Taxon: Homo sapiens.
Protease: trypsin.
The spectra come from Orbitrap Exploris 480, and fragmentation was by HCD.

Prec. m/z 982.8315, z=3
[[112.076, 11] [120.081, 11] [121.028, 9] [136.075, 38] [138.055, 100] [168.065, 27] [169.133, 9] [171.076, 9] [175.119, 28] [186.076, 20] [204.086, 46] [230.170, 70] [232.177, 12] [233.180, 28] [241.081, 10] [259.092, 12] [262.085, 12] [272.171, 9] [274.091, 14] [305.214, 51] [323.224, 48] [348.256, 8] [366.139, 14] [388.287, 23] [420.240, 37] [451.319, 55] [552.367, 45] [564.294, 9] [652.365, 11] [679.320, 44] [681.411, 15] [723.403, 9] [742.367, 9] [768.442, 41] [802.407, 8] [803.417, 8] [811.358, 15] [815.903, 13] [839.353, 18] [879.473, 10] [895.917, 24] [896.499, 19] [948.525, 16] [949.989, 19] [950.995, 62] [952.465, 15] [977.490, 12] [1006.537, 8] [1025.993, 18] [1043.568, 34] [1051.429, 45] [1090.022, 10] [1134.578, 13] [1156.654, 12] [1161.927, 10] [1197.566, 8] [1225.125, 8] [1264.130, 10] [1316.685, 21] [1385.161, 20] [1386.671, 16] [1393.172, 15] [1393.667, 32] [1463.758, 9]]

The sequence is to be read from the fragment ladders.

The precursor's neutral mass is 2945.473 Da, given m/z 982.8315 and charge 3+.

Reading from the C-terminal end, the y series starts at water plus a proton (19.018):
y1 451.319: +432.301 = K(+304.21)
y2 552.367: +101.048 = T
y3 681.411: +129.044 = E
y4 768.442: +87.031 = S
y5 896.499: +128.057 = Q
y6 1043.568: +147.069 = F
y7 1156.654: +113.086 = L/I
y8 1316.685: +160.031 = C(+57.02)
y9 1463.758: +147.073 = F
Delta mass, final y ion to intact peptide (MH+): 1482.72 = unidentified residues

The b series is read from the N-terminus and starts from a proton (1.007):
b1 420.240: +419.233 = a gap consistent with D, after taking off the terminal +304.21
b3 564.294: +144.054 = possibly G + S (order not shown)
b4 679.320: +115.026 = D
b5 839.353: +160.033 = C(+57.02)
b7 1051.429: +212.076 = possibly D + P (order not shown)

Joining the ladders at b 1051.429 and y 1463.758: 432.30 = K(+304.21)

From these steps alone: (419.233 Da)(144.054 Da)DC[Carbamidomethyl](212.076 Da)K[TMTpro]FC[Carbamidomethyl]LFQSETK[TMTpro]. L stands for leucine or isoleucine, which have the same mass.

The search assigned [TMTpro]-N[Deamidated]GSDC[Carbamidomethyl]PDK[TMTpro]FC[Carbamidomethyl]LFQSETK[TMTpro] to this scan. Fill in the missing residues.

The gap of 419.233 is [TMTpro]-N[Deamidated], calculated 419.234.
The gap of 144.054 is GS, calculated 144.053.
The gap of 212.076 is PD, calculated 212.080.
Its calculated mass is 2945.472 Da, and the precursor gives 2945.473.

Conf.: very strong, 99%
Fragment annotation: 451.319: y1; 552.367: y2; 681.411: y3; 768.442: y4; 896.499: y5; 1043.568: y6; 1156.654: y7; 1316.685: y8; 1463.758: y9; 948.525: y10++; 1134.578: y13++; 1264.130: y16++; 420.240: b1; 564.294: b3; 679.320: b4; 839.353: b5; 1051.429: b7; 742.367: b8++; 815.903: b9++; 895.917: b10++; 952.465: b11++; 1025.993: b12++; 1090.022: b13++; 879.473: y5-NH3; 811.358: a5; 120.081: imm(F); 305.214: cleaved tag